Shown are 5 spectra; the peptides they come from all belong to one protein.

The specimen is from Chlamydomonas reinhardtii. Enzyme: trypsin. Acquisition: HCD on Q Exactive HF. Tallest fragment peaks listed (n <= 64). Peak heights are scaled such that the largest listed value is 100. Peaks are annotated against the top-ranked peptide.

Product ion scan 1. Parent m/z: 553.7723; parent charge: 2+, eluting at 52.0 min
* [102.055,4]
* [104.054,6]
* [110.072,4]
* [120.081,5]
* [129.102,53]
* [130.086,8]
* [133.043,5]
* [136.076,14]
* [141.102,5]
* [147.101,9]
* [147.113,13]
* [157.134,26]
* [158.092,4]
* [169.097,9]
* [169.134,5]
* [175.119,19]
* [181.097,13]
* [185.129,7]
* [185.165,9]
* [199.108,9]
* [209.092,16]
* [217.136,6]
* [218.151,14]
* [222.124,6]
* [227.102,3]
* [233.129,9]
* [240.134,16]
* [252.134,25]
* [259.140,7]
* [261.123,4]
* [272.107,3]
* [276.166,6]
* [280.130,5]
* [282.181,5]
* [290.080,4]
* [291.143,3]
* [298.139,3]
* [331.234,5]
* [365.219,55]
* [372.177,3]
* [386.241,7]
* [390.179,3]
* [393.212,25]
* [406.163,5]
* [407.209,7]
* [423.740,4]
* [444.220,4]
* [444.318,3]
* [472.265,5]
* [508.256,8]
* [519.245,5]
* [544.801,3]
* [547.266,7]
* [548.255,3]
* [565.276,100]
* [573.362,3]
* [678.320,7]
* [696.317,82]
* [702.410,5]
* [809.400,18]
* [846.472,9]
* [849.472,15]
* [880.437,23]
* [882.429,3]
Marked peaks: 102.055 [a1], 104.054 [M immonium], 141.102 [int(PA-28)], 157.134 [int(AL-28)], 158.092 [y1-17], 169.097 [int(PA)], 175.119 [y1], 185.129 [int(AL)], 199.108 [a2], 209.092 [b2-18], 227.102 [b2], 259.140 [y2-17], 276.166 [y2], 280.130 [b3-18], 282.181 [int(PAL)], 298.139 [b3], 390.179 [y3-17], 393.212 [b4-18], 407.209 [y3], 508.256 [y4], 547.266 [y5-18], 548.255 [y5-17], 565.276 [y5], 696.317 [y6], 809.400 [y7], 880.437 [y8]
Top hit: EPALMGTMTR, almost certain, 99%

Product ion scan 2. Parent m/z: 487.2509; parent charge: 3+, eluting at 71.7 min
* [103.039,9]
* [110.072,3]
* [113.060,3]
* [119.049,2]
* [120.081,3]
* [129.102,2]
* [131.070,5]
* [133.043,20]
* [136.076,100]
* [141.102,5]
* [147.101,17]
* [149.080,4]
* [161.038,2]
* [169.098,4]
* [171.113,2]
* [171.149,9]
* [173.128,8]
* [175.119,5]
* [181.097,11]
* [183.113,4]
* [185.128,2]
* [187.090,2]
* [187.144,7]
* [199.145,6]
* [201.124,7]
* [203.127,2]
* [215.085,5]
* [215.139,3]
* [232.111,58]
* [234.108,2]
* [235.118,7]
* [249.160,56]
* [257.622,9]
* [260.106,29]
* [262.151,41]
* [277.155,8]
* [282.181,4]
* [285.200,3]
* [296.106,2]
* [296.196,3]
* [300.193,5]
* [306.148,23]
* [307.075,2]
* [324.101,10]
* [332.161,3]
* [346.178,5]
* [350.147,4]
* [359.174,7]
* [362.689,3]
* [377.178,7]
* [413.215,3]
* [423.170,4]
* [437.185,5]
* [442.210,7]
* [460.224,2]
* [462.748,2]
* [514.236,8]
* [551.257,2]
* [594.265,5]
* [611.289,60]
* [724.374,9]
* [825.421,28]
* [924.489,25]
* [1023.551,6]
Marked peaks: 110.072 [H immonium], 133.043 [C(cam) immonium], 136.076 [Y immonium], 171.149 [int(VV-28)], 173.128 [int(VT-28)], 175.119 [y1], 183.113 [int(VT-18)], 187.144 [int(TL-28)], 199.145 [int(VV)], 201.124 [int(VT)], 215.139 [int(TL)], 232.111 [int(C(+57.02)V-28)], 235.118 [int(PH)], 249.160 [a2], 257.622 [y4^2+], 260.106 [int(C(+57.02)V)], 262.151 [y2], 277.155 [b2], 282.181 [int(VVT-18)], 296.106 [int(YC(+57.02)-28)], 300.193 [int(VVT)], 306.148 [y5^2+], 324.101 [int(YC(+57.02))], 350.147 [int(PHD)], 359.174 [int(C(+57.02)VV)], 362.689 [y6^2+], 377.178 [y3], 413.215 [y7^2+], 423.170 [int(YC(+57.02)V)], 437.185 [b3], 460.224 [int(C(+57.02)VVT)], 462.748 [y8^2+], 514.236 [y4], 594.265 [y5-17], 611.289 [y5], 724.374 [y6], 825.421 [y7], 924.489 [y8], 1023.551 [y9]
Top hit: LYC(+57.02)VVTLPHDSR, almost certain, 99%

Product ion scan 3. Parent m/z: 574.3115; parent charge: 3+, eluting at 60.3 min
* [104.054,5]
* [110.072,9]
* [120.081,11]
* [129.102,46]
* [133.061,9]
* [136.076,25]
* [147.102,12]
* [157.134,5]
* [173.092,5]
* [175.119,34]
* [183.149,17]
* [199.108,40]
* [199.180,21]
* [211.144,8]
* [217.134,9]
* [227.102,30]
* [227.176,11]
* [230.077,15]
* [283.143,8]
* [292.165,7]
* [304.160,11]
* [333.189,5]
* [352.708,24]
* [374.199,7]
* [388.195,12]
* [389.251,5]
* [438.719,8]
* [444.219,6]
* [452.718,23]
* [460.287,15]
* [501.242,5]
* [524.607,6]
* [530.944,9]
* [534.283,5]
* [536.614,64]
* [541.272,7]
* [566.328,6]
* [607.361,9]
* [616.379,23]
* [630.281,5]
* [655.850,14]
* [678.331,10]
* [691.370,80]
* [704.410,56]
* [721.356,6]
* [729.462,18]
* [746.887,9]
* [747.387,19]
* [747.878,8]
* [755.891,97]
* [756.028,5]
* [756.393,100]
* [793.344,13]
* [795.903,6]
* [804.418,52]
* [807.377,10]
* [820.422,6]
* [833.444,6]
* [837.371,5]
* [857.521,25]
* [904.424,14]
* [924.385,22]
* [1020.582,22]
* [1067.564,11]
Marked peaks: 110.072 [H immonium], 120.081 [F immonium], 175.119 [y1], 183.149 [a2], 199.108 [int(PE-28)], 211.144 [b2], 227.102 [int(PE)], 352.708 [y6^2+], 389.251 [y3], 444.219 [int(EASR)], 460.287 [y4], 534.283 [y9^2+], 536.614 [y14^3+], 541.272 [int(PEASR)], 607.361 [y5], 655.850 [y11^2+], 691.370 [y12^2+], 704.410 [y6], 746.887 [y13-18^2+], 755.891 [y13^2+], 756.393 [y13^2+ 13C], 795.903 [y14-17^2+], 804.418 [y14^2+], 833.444 [y7], 1067.564 [y9]
Top hit: LPEASRPHEPFALTR, almost certain, 99%

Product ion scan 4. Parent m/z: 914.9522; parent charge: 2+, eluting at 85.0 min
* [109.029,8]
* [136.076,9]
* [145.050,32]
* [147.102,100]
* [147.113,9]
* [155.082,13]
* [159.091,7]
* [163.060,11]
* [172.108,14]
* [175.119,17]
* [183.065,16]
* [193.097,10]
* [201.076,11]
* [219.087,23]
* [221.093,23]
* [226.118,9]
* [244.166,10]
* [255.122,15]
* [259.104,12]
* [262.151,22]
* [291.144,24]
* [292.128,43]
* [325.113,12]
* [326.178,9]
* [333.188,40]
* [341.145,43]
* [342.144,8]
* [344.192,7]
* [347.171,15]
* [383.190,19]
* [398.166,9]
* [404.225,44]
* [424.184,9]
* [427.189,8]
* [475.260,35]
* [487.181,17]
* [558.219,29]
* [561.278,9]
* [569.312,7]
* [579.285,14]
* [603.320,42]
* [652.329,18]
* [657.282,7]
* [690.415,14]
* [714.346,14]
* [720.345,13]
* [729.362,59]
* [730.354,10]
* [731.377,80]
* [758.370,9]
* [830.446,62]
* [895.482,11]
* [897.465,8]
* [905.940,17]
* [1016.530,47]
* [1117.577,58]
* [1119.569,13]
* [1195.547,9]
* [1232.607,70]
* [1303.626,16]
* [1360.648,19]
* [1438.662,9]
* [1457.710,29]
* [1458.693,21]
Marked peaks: 155.082 [int(GP)], 159.091 [W immonium], 175.119 [y1], 226.118 [int(PGA)], 259.104 [int(GSGG)], 262.151 [y2], 333.188 [y3], 341.145 [int(PGAD)], 404.225 [y4], 475.260 [y5], 579.285 [b8-18], 603.320 [y6], 652.329 [y12^2+], 714.346 [y7-17], 720.345 [y14-18^2+], 729.362 [y14^2+], 731.377 [y7], 830.446 [y8], 905.940 [p-18^2+], 1016.530 [y9], 1117.577 [y10], 1232.607 [y11], 1303.626 [y12], 1360.648 [y13], 1457.710 [y14]
Top hit: LGSGGPGADTWVQQAAASR, almost certain, 99%

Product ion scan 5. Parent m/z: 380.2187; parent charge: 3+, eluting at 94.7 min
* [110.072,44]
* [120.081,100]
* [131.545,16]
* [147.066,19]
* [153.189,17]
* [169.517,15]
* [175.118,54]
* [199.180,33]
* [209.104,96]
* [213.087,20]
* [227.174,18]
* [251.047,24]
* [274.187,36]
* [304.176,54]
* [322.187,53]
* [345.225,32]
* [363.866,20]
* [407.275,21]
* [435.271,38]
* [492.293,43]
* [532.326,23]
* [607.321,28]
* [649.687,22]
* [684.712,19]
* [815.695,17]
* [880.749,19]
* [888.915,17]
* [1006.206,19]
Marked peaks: 110.072 [H immonium], 120.081 [F immonium], 175.118 [y1], 199.180 [int(LI-28)], 209.104 [b2], 213.087 [int(PD)], 227.174 [int(LI)], 274.187 [y2], 304.176 [b3-18], 322.187 [b3], 345.225 [y3], 407.275 [a4], 435.271 [b4], 492.293 [y4], 532.326 [b5], 607.321 [y5]
Top hit: HALIPDFAVR, almost certain, 99%

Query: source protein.
Cilia- and flagella-associated protein 61 (CFAP61, A8IF44).

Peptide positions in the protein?
LGSGGPGADTWVQQAAASR (65-83), LPEASRPHEPFALTR (197-211), LYCVVTLPHDSR (425-436), EPALMGTMTR (437-446), HALIPDFAVR (465-474).

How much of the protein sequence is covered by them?
Covered: 66 of 1147 residues = 6%.